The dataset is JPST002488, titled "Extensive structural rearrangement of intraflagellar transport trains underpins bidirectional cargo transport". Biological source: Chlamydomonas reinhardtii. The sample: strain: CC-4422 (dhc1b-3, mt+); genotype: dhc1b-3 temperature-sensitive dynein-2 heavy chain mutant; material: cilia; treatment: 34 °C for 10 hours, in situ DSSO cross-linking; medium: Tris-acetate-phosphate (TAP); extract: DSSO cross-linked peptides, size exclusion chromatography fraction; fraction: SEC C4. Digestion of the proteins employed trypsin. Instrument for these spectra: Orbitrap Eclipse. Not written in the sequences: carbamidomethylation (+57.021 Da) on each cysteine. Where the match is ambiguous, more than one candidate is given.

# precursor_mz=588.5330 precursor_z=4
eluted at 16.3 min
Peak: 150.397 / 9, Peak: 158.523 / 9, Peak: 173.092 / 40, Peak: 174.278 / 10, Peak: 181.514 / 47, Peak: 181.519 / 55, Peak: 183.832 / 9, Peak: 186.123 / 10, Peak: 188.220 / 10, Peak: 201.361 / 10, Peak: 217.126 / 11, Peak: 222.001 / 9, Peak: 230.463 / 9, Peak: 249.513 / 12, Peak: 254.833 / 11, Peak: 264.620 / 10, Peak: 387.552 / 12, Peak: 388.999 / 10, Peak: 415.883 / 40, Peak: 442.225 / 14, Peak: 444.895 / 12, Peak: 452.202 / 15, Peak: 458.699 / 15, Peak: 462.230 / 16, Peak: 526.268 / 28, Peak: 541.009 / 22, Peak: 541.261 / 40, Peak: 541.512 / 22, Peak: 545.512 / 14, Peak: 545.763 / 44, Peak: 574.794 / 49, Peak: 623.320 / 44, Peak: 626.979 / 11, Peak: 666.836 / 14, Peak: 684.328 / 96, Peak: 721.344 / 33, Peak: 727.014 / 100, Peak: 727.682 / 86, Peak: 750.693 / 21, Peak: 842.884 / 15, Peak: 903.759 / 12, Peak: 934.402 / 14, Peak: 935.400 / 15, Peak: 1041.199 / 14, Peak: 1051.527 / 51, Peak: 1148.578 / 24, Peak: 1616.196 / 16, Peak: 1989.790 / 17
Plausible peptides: {"TAQGDNRFESPPPAGQHVGSGGGK": "90%"}
Modifications: none
Theoretical neutral mass: 2350.1050 Da
Source protein: Cyclic nucleotide-binding domain-containing protein (CHLRE_02g093850v5, A0A2K3E1G8)
Position in protein: 1791-1814
Species: Chlamydomonas reinhardtii
Measured neutral mass: 2350.103 Da
Residues the ladder does not order: G4-D5, N6-E9, P13-A14, G15-V18, G19-K24
Explained peaks: 173.09 [b2], 186.12 [y2-18], 415.88 [y14^3], 442.23 [y10^2], 444.90 [y15^3], 462.23 [y6], 526.27 [y12^2], 545.51 [y22^4], 574.79 [y13^2], 623.32 [y14^2], 626.98 [y19^3], 666.84 [y15^2], 684.33 [y21^3], 727.01 [y22^3], 750.69 [y23^3], 1051.53 [y12], 1148.58 [y13]